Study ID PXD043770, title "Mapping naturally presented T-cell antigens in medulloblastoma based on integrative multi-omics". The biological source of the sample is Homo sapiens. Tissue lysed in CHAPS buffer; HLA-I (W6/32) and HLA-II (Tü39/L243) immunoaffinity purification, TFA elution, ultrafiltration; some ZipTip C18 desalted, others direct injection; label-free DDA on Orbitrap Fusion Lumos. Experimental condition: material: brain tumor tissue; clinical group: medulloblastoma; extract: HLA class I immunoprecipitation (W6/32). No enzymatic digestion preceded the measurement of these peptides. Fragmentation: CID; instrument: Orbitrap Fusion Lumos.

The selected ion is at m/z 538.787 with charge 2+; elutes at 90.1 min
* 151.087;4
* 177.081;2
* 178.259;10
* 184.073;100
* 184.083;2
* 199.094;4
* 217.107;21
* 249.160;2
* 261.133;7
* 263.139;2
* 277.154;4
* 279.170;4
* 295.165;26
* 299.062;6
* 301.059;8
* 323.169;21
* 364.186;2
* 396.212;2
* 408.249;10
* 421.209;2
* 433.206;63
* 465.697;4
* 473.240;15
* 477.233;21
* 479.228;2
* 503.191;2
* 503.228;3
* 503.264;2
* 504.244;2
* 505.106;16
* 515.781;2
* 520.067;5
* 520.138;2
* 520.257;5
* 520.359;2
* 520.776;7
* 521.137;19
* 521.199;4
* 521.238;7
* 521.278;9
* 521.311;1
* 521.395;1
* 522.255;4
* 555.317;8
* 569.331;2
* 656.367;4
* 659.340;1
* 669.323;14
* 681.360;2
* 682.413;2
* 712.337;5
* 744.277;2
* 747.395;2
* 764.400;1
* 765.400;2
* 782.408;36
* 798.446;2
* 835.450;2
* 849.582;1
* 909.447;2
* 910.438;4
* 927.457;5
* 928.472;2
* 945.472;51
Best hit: IYGSTFLYL [99%]
Modified residues: none; Formula: C54H77N9O14; Calculated monoisotopic mass: 1075.5590 Da; Explained intensity: 29%; Bond coverage: 6 of 8; Protein match: Macoilin (MACO1, Q8N5G2); Residues: 24-32; Taxon: Homo sapiens; Measured neutral mass: 1075.559 Da; Order taken from the database: I1-Y2, G3-S4
Peak assignments:
* 151.087;4 "?"
* 177.081;2 "?"
* 178.259;10 "?"
* 184.073;100 "?"
* 184.083;2 "?"
* 199.094;4 "?"
* 217.107;21 "?"
* 249.160;2 "a2"
* 261.133;7 "?"
* 263.139;2 "?"
* 277.154;4 "b2"
* 279.170;4 "?"
* 295.165;26 "y2"
* 299.062;6 "?"
* 301.059;8 "?"
* 323.169;21 "?"
* 364.186;2 "?"
* 396.212;2 "?"
* 408.249;10 "y3"
* 421.209;2 "b4"
* 433.206;63 "?"
* 465.697;4 "?"
* 473.240;15 "?"
* 477.233;21 "?"
* 479.228;2 "?"
* 503.191;2 "?"
* 503.228;3 "?"
* 503.264;2 "?"
* 504.244;2 "b5-H2O"
* 505.106;16 "?"
* 515.781;2 "?"
* 520.067;5 "?"
* 520.138;2 "?"
* 520.257;5 "?"
* 520.359;2 "?"
* 520.776;7 "?"
* 521.137;19 "?"
* 521.199;4 "?"
* 521.238;7 "?"
* 521.278;9 "?"
* 521.311;1 "?"
* 521.395;1 "?"
* 522.255;4 "b5"
* 555.317;8 "y4"
* 569.331;2 "?"
* 656.367;4 "y5"
* 659.340;1 "?"
* 669.323;14 "b6"
* 681.360;2 "?"
* 682.413;2 "?"
* 712.337;5 "?"
* 744.277;2 "?"
* 747.395;2 "?"
* 764.400;1 "b7-H2O"
* 765.400;2 "?"
* 782.408;36 "b7"
* 798.446;2 "?"
* 835.450;2 "?"
* 849.582;1 "?"
* 909.447;2 "?"
* 910.438;4 "?"
* 927.457;5 "b8-H2O"
* 928.472;2 "?"
* 945.472;51 "b8"